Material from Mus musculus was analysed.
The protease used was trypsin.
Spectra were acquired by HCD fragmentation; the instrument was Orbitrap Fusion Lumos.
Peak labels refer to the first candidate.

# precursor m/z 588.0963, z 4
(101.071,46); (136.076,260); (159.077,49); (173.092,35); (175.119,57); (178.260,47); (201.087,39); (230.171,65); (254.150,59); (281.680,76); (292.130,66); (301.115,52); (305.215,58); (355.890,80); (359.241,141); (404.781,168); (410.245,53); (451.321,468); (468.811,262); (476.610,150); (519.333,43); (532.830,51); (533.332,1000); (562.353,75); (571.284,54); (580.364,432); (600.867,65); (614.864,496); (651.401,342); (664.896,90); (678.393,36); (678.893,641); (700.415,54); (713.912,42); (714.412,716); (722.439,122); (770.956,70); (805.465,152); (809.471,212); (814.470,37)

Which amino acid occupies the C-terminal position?
Lysine, i.e. K.

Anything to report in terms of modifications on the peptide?
Yes. What should be reported: a TMTpro tag on the N-terminus, a TMTpro tag on K2 and a TMTpro tag on K13.

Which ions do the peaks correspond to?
{"y1 +K(tmtpro)": 451.32, "y2 +E": 580.36, "y3 +A": 651.40, "y4 +A": 722.44, "y5 +S": 809.47, "b2++ +(tmtpro)-AK(tmtpro)": 404.78, "b3++ +Q": 468.81, "b4++ +E": 533.33, "b5++ +Y": 614.86, "b6++ +Q": 678.89, "b7++ +A": 714.41, "b8++ +L": 770.96, "b9++ +S": 814.47, "y2-H2O": 562.35, "y2-H2O++": 281.68, "b9-H2O++": 805.47, "internal SA": 159.08, "internal AE-CO": 173.09, "internal AE": 201.09, "internal YQ": 292.13, "imm Q": 101.07, "imm Y": 136.08, "whole tag": 305.22}

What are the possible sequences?
(tmtpro)-AK(tmtpro)QEYQALSAAEK(tmtpro) (prob. 99%)

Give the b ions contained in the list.
b2, b3, b4, b5, b6, b7, b8 and b9.

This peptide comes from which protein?
Small ribosomal subunit protein mS27 (Mrps27, Q8BK72), residues 401 to 413.